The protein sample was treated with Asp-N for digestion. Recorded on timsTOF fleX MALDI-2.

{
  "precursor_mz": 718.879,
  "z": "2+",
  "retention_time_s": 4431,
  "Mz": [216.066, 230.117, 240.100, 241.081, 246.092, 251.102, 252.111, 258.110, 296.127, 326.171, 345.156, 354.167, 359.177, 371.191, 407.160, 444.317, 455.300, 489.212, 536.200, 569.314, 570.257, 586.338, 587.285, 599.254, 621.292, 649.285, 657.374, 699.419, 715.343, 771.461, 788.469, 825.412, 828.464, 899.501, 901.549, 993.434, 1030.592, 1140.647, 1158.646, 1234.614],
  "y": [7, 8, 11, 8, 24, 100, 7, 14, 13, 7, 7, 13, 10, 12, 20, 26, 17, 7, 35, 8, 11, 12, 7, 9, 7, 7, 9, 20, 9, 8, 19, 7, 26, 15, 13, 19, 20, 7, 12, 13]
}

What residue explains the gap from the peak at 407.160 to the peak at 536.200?
It works out to 129.040, which fits glutamate (E) (residue mass 129.043).

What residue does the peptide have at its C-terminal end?
L/I = leucine or isoleucine.

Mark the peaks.
444.317 y_4; 788.469 y_7 +MNV; 901.549 y_8 +L; 1030.592 y_9 +E; 1158.646 y_10 +Q; 407.160 b_3 +DYQ; 536.200 b_4 +E; 649.285 b_5 +L; 993.434 b_8 +MNV; 1234.614 b_10 +KL; 1140.647 y_10-H2O; 251.102 a_2; 621.292 a_5; 240.100 internal QE-H2O; 246.092 internal MN; 258.110 internal QE; 345.156 internal MNV; 359.177 internal LMN; 371.191 internal QEL; 455.300 internal NVKL

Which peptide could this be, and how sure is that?
DYQELMNVKLAL (99%)

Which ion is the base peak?
What appears at m/z 251.102 is a_2, namely the first 2 residues (DY), charge 1+, minus CO.

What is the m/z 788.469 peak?
The peak at m/z 788.469 comes from y_7, that is, the last 7 residues (MNVKLAL), charge 1+.